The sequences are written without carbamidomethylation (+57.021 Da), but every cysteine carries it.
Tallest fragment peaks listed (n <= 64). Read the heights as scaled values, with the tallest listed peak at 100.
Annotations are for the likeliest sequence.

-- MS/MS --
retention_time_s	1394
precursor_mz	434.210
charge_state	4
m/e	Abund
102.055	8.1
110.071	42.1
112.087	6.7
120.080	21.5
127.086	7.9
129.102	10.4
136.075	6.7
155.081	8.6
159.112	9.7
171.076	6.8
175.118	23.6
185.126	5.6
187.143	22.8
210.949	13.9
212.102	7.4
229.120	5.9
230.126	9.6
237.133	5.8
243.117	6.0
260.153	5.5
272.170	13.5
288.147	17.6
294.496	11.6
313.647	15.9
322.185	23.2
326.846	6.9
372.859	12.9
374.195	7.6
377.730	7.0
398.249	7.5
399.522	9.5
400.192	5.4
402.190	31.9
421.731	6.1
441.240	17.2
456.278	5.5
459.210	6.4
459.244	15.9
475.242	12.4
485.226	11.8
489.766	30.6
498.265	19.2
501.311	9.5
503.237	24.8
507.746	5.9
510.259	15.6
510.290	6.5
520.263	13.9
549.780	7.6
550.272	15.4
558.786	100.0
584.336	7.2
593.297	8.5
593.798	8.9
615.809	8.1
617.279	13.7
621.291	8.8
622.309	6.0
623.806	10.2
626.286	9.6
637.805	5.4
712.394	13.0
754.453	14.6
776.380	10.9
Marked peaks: 110.071 [imm H], 112.087 [imm R-NH3], 120.080 [imm F], 127.086 [int. GP-CO], 136.075 [imm Y], 155.081 [int. GP], 175.118 [y1], 212.102 [int. NP], 230.126 [y3^2], 243.117 [b4-H2O^2], 260.153 [a2], 288.147 [b2], 322.185 [y2], 372.859 [y9^3], 374.195 [a3], 402.190 [b3], 459.244 [y3], 475.242 [a4], 485.226 [b4-H2O], 503.237 [b4], 507.746 [b9^2], 510.259 [y8^2], 549.780 [y9-H2O^2], 550.272 [y9-NH3^2], 558.786 [y9^2], 615.809 [y10^2], 617.279 [b5], 622.309 [y4], 637.805 [b11^2], 776.380 [y6]
Potential peptides:
- RMNTNPSRGPYHFR with an M+1 precursor: 90%
Modifications: none | Molecular formula: C74H113N27O20S | Share of listed intensity explained: 58% | Protein match: Large ribosomal subunit protein uL13 (RPL13A, P40429) | Location: 61-74 | Organism: Homo sapiens | Precursor neutral mass: 1732.811 Da (M+1 peak) | Order not shown by the fragments: R1-M2, S7-R8

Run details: The sample was taken from Homo sapiens. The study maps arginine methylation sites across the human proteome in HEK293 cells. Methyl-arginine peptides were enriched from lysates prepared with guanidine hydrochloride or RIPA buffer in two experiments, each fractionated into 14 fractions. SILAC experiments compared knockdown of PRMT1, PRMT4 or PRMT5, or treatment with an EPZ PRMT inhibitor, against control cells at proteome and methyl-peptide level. Experimental condition: strain: HEK293; material: cells; method: SILAC labelling; fraction: 09. Proteins were cut into peptides with trypsin. Acquired with HCD fragmentation.